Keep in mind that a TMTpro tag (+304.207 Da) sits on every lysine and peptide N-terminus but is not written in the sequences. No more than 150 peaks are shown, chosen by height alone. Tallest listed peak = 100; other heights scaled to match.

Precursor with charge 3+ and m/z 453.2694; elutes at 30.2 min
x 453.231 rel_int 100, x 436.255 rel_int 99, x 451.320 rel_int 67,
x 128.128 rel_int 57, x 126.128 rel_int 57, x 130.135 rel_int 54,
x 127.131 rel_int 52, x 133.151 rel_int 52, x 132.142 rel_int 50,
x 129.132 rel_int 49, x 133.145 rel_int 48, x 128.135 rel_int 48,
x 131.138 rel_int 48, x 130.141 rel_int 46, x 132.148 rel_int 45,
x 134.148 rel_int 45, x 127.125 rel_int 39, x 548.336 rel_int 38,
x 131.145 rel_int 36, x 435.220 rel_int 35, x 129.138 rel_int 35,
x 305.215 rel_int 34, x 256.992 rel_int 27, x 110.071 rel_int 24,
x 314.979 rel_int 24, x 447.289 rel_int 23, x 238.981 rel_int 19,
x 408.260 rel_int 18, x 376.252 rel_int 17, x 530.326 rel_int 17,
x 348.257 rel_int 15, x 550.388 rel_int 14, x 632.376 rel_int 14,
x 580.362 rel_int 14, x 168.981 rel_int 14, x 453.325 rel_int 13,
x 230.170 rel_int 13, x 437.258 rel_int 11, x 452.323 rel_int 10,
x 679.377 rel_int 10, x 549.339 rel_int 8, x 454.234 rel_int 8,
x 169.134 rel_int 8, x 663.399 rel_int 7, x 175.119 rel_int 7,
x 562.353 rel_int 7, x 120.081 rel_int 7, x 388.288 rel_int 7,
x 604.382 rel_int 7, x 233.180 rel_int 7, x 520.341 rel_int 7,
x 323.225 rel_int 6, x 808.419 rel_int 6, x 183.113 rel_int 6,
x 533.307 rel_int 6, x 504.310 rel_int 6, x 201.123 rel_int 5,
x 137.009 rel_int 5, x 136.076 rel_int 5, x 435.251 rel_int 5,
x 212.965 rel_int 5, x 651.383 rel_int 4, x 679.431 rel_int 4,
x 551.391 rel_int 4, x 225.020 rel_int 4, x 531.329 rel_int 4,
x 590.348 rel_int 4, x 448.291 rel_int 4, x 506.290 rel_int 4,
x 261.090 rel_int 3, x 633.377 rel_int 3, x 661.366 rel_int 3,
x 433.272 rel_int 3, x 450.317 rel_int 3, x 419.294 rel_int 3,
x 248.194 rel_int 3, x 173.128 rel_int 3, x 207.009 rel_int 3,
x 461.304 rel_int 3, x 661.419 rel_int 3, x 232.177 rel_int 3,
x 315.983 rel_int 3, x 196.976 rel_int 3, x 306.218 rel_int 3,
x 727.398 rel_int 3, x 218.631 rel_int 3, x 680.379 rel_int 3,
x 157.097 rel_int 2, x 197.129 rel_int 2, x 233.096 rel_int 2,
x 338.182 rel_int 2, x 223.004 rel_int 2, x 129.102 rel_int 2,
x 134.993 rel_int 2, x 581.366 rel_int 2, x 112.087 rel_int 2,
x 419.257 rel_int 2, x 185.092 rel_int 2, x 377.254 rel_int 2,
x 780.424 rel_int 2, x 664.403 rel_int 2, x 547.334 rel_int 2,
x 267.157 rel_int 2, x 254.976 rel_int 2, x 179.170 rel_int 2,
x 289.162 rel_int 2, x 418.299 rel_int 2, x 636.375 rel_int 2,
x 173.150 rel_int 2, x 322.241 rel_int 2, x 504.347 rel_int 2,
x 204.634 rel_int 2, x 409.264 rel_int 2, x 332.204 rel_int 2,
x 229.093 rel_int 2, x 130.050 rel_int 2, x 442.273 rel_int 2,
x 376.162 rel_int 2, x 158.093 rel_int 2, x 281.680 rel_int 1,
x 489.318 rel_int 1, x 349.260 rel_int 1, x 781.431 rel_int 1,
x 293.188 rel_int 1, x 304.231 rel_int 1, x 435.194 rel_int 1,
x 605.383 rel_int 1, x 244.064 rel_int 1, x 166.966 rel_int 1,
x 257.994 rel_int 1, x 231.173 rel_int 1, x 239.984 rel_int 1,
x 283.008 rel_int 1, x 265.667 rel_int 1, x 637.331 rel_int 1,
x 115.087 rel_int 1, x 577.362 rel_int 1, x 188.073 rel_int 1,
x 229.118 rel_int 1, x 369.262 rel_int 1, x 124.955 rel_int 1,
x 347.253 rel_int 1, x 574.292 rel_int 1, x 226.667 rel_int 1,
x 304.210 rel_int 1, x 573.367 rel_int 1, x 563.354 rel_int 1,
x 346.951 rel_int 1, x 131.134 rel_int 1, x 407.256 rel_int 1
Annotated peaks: reporter at 126.128; reporter at 127.125; reporter at 127.131; reporter at 128.128; reporter at 128.135; reporter at 129.132; reporter at 129.138; reporter at 130.135; reporter at 130.141; reporter at 131.134; reporter at 131.138; reporter at 131.145; reporter at 132.142; reporter at 132.148; reporter at 133.145; reporter at 133.151; reporter at 134.148; cleaved tag at 305.215; cleaved tag M+1 at 306.218; a1 at 348.257; a1 M+1 at 349.260; b1 at 376.252; b1 M+1 at 377.254; a2 at 419.294; b2 at 447.289; b2 M+1 at 448.291; y1 at 451.320; y1 M+1 at 452.323; a3 at 520.341; b3-18 at 530.326; b3-18 M+1 at 531.329; b3 at 548.336; b3 M+1 at 549.339; y2 at 550.388; y2 M+1 at 551.391; a4 at 651.383; b4-18 at 661.366; y3-18 at 661.419; b4 at 679.377; y3 at 679.431; b4 M+1 at 680.379; a5 at 780.424; a5 M+1 at 781.431; b5 at 808.419
Rank 1: AATMEVK [98%]
Explained intensity: 61%
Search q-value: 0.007
Taxon: Homo sapiens
Order not fixed by the main ion series: none

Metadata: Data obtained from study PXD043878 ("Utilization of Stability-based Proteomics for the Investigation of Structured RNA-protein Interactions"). This sample is of Homo sapiens origin. Proteolytic enzyme: trypsin. The spectra come from Orbitrap Exploris 480, and fragmentation was by HCD.